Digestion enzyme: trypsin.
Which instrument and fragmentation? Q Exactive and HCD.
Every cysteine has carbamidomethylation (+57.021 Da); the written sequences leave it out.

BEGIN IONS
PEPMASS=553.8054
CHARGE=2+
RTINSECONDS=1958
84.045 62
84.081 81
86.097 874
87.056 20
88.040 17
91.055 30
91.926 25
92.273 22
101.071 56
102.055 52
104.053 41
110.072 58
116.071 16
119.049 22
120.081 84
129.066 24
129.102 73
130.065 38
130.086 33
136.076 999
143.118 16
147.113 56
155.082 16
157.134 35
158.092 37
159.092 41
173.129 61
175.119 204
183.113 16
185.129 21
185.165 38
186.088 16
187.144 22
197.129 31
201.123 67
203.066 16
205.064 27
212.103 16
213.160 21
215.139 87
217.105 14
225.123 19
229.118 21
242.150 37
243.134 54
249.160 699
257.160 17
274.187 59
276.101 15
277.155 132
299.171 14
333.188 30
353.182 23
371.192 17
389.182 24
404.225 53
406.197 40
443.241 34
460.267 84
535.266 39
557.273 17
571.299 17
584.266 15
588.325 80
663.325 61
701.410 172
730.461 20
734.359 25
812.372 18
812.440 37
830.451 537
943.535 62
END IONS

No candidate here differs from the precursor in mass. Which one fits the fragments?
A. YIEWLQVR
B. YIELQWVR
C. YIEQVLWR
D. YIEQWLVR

Chosen: B (YIELQWVR). The counts of b and y ions that match are 7 for A, 9 for B, 6 for C and 7 for D.

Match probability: 99%
Assigned peaks:
84.05	imm. E-H2O
86.10	imm. L/I
101.07	imm. Q
102.06	imm. E
136.08	imm. Y
158.09	y1-NH3
159.09	imm. W
175.12	y1
215.14	int. IE-CO
225.12	int. IE-H2O
242.15	int. LQ
243.13	int. IE
249.16	a2
257.16	y2-NH3
274.19	y2
277.16	b2
353.18	int. ELQ-H2O
371.19	int. ELQ
406.20	b3
443.24	y3-NH3
460.27	y3
557.27	int. ELQW
571.30	y4-NH3
588.33	y4
701.41	y5
812.44	y6-H2O
830.45	y6
943.54	y7